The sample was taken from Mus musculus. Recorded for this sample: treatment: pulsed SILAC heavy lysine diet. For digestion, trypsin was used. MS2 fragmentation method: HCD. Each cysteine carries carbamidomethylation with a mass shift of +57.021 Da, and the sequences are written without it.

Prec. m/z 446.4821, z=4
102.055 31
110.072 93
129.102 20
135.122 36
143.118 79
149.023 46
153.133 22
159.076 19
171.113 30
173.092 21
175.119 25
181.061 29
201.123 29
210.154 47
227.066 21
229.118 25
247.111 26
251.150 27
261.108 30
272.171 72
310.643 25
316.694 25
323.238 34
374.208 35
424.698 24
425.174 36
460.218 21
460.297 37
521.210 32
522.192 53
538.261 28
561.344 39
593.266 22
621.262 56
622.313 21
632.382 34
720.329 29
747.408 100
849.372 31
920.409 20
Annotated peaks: [(102.055, "E immonium"), (110.072, "H immonium"), (135.122, "y1-H2O"), (143.118, "int. AV-CO"), (153.133, "y1"), (159.076, "int. GT"), (171.113, "int. AV"), (173.092, "int. AT"), (201.123, "int. VE-CO"), (210.154, "y2"), (227.066, "b2-NH3"), (229.118, "int. VE"), (251.150, "int. HI"), (261.108, "b5-H2O^2"), (272.171, "y5-H2O^2"), (310.643, "b6-H2O^2"), (316.694, "y6^2"), (323.238, "y3"), (374.208, "y7^2"), (424.698, "b8-H2O^2"), (425.174, "int. DATH"), (460.218, "b9-H2O^2"), (460.297, "y4"), (521.210, "b5-H2O"), (522.192, "b5-NH3"), (561.344, "y5"), (621.262, "b6-NH3"), (632.382, "y6"), (720.329, "b7-NH3"), (747.408, "y7"), (849.372, "b8-NH3"), (920.409, "b9-NH3")]
Sequence: QDGTHVVEAVDATHIGK(+6.02)
Probability: 90%
PTMs: a heavy SILAC label on K17
Calculated monoisotopic mass: 1781.9004 Da
Error: -0.6 ppm
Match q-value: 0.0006
Species: Mus musculus